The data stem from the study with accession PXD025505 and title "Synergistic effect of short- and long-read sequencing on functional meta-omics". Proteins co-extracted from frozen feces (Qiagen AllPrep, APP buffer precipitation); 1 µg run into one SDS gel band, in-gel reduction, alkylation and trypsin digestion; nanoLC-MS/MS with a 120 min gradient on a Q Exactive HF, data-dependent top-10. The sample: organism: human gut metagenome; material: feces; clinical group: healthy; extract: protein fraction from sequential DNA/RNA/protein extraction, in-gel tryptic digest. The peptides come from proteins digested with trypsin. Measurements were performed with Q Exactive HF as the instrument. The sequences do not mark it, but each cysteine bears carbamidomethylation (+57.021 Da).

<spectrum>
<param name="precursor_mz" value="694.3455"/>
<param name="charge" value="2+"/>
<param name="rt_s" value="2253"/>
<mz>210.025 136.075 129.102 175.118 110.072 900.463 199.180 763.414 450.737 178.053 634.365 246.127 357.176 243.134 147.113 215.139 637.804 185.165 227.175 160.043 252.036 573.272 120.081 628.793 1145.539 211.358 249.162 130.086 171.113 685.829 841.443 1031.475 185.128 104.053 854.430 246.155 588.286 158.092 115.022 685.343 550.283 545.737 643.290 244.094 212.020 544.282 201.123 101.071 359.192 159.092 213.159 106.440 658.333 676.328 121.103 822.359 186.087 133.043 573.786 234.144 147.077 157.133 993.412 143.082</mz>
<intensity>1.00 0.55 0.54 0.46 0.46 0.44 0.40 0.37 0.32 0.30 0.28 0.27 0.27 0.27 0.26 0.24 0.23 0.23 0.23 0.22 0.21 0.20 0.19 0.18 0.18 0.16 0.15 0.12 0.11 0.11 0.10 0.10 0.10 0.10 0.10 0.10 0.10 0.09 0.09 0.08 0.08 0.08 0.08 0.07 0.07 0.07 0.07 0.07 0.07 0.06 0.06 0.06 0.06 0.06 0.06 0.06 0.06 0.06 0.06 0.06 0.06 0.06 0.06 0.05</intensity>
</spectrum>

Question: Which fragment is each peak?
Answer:
175.118: y1
110.072: H immonium
900.463: y7
763.414: y6
450.737: y7^2+
634.365: y5
357.176: b3
243.134: b2
215.139: a2
637.804: y10^2+
573.272: y9^2+
120.081: F immonium
628.793: y10-H2O^2+
1145.539: y9
685.829: prec-NH3^2+
104.053: M immonium
246.155: y2
158.092: y1-NH3
685.343: prec-H2O^2+
101.071: Q immonium

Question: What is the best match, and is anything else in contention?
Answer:
1. IENMHEQFLAR	very high, 99%

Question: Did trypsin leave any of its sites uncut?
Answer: The peptide contains none.